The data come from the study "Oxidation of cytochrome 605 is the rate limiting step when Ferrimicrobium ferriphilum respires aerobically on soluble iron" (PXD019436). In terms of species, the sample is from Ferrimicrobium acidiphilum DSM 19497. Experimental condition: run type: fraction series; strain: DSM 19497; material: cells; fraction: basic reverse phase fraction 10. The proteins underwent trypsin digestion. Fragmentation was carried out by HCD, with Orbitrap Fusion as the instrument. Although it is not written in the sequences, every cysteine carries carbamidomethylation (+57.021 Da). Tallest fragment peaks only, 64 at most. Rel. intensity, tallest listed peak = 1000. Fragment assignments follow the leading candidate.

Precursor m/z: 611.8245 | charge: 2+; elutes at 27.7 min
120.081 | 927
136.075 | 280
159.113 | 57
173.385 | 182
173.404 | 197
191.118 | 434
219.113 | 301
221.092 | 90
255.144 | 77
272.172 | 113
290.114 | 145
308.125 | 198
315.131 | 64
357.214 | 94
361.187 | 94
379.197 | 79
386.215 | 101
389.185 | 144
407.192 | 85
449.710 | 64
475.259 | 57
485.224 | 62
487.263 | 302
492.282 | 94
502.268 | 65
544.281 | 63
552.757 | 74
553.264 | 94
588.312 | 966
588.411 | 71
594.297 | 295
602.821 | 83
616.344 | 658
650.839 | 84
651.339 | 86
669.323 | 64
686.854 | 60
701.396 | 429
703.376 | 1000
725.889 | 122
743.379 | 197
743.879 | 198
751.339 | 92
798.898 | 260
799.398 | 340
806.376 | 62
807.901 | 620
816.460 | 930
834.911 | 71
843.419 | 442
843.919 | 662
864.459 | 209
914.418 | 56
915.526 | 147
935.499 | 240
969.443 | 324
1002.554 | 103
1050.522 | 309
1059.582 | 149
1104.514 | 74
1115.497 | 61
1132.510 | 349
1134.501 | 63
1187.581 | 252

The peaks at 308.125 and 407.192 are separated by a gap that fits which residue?
Gap 99.067: valine (V), residue mass 99.068.

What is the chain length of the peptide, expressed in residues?
Number of residues: 12.

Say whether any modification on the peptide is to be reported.
No, nothing to report.

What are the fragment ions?
616.344 is y6, 703.376 is y7 +S, 816.460 is y8 +L, 915.526 is y9 +V, 1002.554 is y10 +S, 1059.582 is y11 +G, 221.092 is b2 +YG, 308.125 is b3 +S, 407.192 is b4 +V, 290.114 is b3-H2O, 389.185 is b4-H2O, 502.268 is b5-H2O, 379.197 is a4, 602.821 is prec-H2O++, 357.214 is int. GSVL, 136.075 is Imm-Y

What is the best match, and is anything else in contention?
{"YGSVLSPSLGSR": "99%"}

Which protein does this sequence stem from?
XdhC Rossmann domain-containing protein (FEAC_01950, A0A0D8FY90), residues 47 to 58.

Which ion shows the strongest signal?
You are looking at y7 at m/z 703.376, which corresponds to the last 7 residues (SPSLGSR), charge 1+.